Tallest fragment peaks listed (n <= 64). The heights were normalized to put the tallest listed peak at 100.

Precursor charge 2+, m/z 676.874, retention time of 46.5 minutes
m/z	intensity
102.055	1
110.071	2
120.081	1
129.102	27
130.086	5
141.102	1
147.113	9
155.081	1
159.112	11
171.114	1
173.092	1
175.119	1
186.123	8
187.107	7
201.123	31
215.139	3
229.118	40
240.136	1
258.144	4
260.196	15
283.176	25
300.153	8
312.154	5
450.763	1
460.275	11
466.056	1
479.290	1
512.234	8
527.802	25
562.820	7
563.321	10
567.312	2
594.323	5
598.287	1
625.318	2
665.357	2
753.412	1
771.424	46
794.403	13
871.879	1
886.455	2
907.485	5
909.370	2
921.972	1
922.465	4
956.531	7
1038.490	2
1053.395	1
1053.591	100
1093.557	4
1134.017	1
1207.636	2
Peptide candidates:
  DLAPGKPVDAEIK (prob. 0.98)
Elemental formula: C60H101N15O20 | Calculated monoisotopic mass: 1351.7347 Da | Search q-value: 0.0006 | Species: Drosophila melanogaster | Precursor neutral mass: 1351.733 Da
Fragment ions:
Imm-E: 102.055
y1-18: 129.102
y1-17: 130.086
y1: 147.113
internal-PG: 155.081
internal-GK: 186.123
a2: 201.123
b2: 229.118
y2: 260.196
internal-PGK: 283.176
b3: 300.153
internal-PVD: 312.154
y4: 460.275
internal-PVDAE: 512.234
y11^2+: 562.820
internal-PGKPVD: 594.323
internal-PVDAEI: 625.318
y7-18: 753.412
y7: 771.424
y9: 956.531
y10: 1053.591
b11: 1093.557

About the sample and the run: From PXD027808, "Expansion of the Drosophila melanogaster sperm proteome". Sample from Drosophila melanogaster. Recorded for this sample: strain: w1118; material: sperm from seminal vesicles; time: 7 days old; medium: cornmeal medium. Protein digestion was performed with trypsin. The mass spectrometer was Q Exactive.